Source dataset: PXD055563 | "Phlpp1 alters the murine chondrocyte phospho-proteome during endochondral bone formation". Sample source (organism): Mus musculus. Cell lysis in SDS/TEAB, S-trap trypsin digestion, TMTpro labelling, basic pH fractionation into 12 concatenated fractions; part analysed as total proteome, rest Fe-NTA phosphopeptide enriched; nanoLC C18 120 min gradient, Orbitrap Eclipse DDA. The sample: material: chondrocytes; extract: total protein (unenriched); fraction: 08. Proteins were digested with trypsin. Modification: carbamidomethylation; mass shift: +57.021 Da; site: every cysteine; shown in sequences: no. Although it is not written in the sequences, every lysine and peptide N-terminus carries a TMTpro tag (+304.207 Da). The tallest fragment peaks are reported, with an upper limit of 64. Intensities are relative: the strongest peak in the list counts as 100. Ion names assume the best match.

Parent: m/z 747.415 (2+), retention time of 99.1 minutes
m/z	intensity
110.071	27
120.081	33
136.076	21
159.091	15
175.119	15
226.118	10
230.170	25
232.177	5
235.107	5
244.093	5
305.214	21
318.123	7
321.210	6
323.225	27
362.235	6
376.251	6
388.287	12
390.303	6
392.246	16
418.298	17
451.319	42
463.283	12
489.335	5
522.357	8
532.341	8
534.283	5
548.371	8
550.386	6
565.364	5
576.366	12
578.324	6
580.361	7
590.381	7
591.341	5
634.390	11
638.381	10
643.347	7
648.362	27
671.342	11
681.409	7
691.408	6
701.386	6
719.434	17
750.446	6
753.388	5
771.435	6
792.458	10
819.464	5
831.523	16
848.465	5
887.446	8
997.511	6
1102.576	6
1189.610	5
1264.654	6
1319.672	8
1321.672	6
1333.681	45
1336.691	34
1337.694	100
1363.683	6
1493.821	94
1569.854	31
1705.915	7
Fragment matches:
* 1493.82 = parent
* 305.21 = intact tag
* 392.25 = b1
* 159.09 = immonium W
* 175.12 = y1
* 318.12 = y2-NH3
* 691.41 = b3
* 578.32 = b2
* 1102.58 = y9
* 819.46 = b4
Best hit: SWIQALGVCR
Assignment confidence: highly likely
Mods: only the fixed ones
Chemical formula: C60[13C]7H109N17[15N]2O17S
Theoretical neutral mass: 1492.8145 Da
Matched intensity: 20%
Protein match: C-type mannose receptor 2 (Mrc2, Q64449)
Protein positions: 695-704
Species: Mus musculus